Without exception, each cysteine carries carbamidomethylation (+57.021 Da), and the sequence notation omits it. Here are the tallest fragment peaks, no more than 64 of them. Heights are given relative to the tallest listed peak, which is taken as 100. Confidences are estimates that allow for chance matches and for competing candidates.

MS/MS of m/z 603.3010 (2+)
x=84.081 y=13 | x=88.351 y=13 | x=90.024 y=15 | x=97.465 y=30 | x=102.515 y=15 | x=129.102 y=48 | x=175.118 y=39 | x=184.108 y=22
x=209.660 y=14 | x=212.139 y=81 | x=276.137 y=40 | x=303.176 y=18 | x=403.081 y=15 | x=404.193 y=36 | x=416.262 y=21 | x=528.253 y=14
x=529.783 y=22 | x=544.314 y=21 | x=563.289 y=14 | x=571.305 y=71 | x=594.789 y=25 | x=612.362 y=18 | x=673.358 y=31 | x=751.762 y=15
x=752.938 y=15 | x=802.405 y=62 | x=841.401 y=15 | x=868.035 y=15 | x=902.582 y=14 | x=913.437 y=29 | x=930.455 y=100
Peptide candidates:
1. M(ox)KQEEQLQR | 0.99
Modified residues: oxidation on M1
Formula: C48H84N16O18S
Intensity explained: 68%
From protein: Galactosylgalactosylxylosylprotein 3-beta-glucuronosyltransferase 3 (B3GAT3, O94766)
Fragment annotation:
175.118 → y1
303.176 → y2
416.262 → y3
544.314 → y4
673.358 → y5
802.405 → y6
930.455 → y7
529.783 → y8^2
276.137 → b2
404.193 → b3
913.437 → y7-17
212.139 → b2-64
571.305 → precursor-64^2
594.789 → precursor-17^2
84.081 → immonium K-17

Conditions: The sample was obtained from Homo sapiens. Instrument of acquisition: Q Exactive.